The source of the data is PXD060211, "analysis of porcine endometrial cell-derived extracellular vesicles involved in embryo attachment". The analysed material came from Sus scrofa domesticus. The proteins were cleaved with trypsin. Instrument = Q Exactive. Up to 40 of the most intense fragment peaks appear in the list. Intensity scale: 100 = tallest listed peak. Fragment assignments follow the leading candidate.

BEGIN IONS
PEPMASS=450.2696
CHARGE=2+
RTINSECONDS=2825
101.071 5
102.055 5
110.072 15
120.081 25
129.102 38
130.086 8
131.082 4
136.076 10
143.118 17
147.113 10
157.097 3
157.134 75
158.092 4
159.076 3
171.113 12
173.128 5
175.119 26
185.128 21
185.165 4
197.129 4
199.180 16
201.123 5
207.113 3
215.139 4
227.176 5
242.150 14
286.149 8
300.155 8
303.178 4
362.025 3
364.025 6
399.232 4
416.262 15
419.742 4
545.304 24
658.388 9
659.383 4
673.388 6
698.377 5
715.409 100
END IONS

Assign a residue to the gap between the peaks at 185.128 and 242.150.
Delta = 57.022; match: glycine (G) (residue mass 57.021).

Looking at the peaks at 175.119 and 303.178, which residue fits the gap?
The difference is 128.059, which corresponds to glutamine (Q), residue mass 128.059.

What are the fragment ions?
y1 +R = 175.119; y2 +Q = 303.178; y3 +L = 416.262; y4 +E = 545.304; y5 +L = 658.388; y6 +G = 715.409; b2 +AL = 185.128; b3 +G = 242.150; y1-NH3 = 158.092; y2-NH3 = 286.149; y3-NH3 = 399.232; y6-NH3 = 698.377; a2 = 157.134; int LG-CO = 143.118; int LG = 171.113; int GLE = 300.155; Q immonium = 101.071; E immonium = 102.055

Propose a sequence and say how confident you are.
  ALGLELQR 0.99

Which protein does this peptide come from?
Protocadherin alpha subfamily C, 2 (PCDHAC2, A0A287AAX1), residues 64 to 71; number of other genes with the same peptide: 4.

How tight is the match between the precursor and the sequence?
With a calculated m/z of 450.2691, the error comes to +1.1 ppm.

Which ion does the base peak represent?
The signal at m/z 715.409 is annotated y6: the last 6 residues (GLELQR), charge 1+.